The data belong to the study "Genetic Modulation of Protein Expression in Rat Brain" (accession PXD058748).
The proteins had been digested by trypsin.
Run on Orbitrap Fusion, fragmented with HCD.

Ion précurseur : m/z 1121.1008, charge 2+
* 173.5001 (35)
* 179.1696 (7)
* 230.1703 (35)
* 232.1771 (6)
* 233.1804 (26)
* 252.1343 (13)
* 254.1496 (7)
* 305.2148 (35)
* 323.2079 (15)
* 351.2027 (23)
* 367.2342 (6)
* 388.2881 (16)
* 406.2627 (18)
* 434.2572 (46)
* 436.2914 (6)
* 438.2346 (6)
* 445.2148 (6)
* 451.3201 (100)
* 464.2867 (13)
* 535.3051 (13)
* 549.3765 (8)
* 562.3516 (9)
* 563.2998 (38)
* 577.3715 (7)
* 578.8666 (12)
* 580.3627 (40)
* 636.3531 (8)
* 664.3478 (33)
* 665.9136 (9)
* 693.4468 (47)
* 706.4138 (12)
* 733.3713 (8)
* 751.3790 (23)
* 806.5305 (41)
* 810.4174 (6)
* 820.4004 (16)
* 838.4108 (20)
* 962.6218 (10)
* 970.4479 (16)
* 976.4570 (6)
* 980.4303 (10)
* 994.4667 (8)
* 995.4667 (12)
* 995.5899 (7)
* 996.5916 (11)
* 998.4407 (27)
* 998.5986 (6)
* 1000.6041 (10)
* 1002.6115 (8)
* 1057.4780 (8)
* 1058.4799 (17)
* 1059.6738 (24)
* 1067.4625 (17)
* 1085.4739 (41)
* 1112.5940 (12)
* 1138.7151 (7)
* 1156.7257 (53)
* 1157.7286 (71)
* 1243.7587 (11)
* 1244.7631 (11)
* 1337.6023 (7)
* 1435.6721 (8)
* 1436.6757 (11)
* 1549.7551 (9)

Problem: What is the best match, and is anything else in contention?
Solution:
1. (+304.21)-EETSSC(+57.02)SPPGVLLEK(+304.21), firm

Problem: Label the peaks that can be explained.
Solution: internal PPG 252.1343 | internal PGV 254.1496 | cleaved tag 305.2148 | internal PPGV 351.2027 | internal PGVL 367.2342 | a1 406.2627 | b1 434.2572 | y1 451.3201 | internal PPGVL 464.2867 | a2 535.3051 | y2-H2O 562.3516 | b2 563.2998 | internal PPGVLL 577.3715 | y8^2 578.8666 | y2 580.3627 | a3 636.3531 | b3 664.3478 | y3 693.4468 | b4-H2O 733.3713 | b4 751.3790 | y4 806.5305 | a5 810.4174 | b5-H2O 820.4004 | b5 838.4108 | y6 962.6218 | a6 970.4479 | b6-H2O 980.4303 | b6 998.4407 | a7 1057.4780 | y7 1059.6738 | b7-H2O 1067.4625 | b7 1085.4739 | prec-NH3^2 1112.5940 | y8-H2O 1138.7151 | y8 1156.7257 | y8 M+1 1157.7286 | y9 1243.7587 | y9 M+1 1244.7631 | b11 1435.6721 | b11 M+1 1436.6757

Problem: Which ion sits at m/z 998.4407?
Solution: The signal at m/z 998.4407 corresponds to b6, namely the first 6 residues (EETSSC), charge 1+.

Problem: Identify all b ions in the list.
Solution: b1, b2, b3, b4, b5, b6, b7 and b11.

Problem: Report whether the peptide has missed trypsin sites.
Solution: The peptide contains none.

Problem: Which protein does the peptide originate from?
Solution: Rho GTPase-activating protein 39 (Arhgap39, A6HSD4), residues 165 to 179.